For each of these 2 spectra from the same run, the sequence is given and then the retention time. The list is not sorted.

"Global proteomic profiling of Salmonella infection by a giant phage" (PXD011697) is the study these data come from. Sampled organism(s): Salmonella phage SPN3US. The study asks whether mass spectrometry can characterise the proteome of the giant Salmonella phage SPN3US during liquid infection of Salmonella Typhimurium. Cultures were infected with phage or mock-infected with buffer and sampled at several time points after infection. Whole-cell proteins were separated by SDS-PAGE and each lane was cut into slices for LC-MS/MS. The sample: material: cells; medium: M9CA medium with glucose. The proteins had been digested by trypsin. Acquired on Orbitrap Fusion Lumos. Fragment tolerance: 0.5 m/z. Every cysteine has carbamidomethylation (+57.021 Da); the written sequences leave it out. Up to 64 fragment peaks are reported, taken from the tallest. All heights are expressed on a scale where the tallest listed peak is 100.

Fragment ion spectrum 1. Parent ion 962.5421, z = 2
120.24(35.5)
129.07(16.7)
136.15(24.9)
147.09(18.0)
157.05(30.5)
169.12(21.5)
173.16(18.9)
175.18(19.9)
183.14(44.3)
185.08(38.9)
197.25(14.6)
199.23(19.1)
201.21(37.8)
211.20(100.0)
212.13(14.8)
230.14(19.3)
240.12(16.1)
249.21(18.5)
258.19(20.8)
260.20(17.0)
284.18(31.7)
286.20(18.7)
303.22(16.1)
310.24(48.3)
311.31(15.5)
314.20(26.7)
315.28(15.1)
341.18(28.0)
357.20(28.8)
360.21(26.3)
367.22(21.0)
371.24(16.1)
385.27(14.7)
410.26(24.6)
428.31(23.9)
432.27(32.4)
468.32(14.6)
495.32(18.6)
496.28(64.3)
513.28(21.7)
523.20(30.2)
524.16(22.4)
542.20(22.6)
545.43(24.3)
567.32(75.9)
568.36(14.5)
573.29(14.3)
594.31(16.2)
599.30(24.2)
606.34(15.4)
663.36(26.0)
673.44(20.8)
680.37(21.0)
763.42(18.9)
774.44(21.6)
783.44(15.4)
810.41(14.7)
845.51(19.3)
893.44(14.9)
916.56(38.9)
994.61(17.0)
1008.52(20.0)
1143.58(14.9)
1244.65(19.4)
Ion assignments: {"147.09": "y1 +K", "260.20": "y2 +I", "432.27": "y4 +GD", "545.43": "y5 +I", "673.44": "y6 +Q", "774.44": "y7 +T", "845.51": "y8 +A", "916.56": "y9 +A", "1143.58": "y11 +NI", "1244.65": "y12 +T", "211.20": "b2 +[Delta:H(2)C(2)]-LA", "310.24": "b3 +V", "367.22": "b4 +G", "496.28": "b5 +E", "567.32": "b6 +A", "680.37": "b7 +L", "1008.52": "b10 +TNI", "129.07": "y1-H2O", "357.20": "y3-H2O", "763.42": "b8-H2O", "183.14": "a2", "468.32": "a5", "568.36": "b6 isotope"}
Candidates, best first: {"[Delta:H(2)C(2)]-LAVGEALTNIAATQIGDIK": "good"}
RT: 102.3 min

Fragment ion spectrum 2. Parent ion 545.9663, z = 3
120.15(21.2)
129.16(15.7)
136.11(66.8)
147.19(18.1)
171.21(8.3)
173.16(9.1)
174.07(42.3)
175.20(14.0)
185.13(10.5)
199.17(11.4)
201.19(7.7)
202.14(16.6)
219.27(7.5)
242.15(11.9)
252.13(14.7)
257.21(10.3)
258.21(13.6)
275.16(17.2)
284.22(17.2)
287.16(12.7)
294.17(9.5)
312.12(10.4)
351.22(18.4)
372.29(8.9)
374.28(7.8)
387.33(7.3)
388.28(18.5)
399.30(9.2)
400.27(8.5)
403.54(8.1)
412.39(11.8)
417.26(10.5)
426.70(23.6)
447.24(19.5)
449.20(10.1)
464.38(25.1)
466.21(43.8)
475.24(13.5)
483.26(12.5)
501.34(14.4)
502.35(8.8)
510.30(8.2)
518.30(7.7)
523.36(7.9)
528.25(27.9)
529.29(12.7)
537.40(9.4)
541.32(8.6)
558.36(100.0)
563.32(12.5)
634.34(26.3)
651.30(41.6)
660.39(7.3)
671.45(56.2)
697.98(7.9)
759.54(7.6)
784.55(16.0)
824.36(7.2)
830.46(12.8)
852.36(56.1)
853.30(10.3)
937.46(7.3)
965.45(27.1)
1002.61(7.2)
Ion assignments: {"147.19": "y1 +K", "275.16": "y2 +Q", "388.28": "y3 +L", "501.34": "y4 +L", "558.36": "y5 +G", "671.45": "y6 +I", "784.55": "y7 +L", "1002.61": "y8 +W[Dioxidation]", "537.40": "y9 2+ +A", "252.13": "b2 +NH", "351.22": "b3 +V", "466.21": "b4 +D", "563.32": "b5 +P", "634.34": "b6 +A", "852.36": "b7 +W[Dioxidation]", "426.70": "b7 2+", "965.45": "b8 +L", "129.16": "y1-H2O", "257.21": "y2-H2O", "541.32": "y5-NH3", "449.20": "b4-NH3", "824.36": "a7", "937.46": "a8", "483.26": "b8 2+ or y4-H2O", "853.30": "b7 isotope"}
Candidates, best first: {"NHVDPAW[Dioxidation]LIGLLQK": "good"}
RT: 86.1 min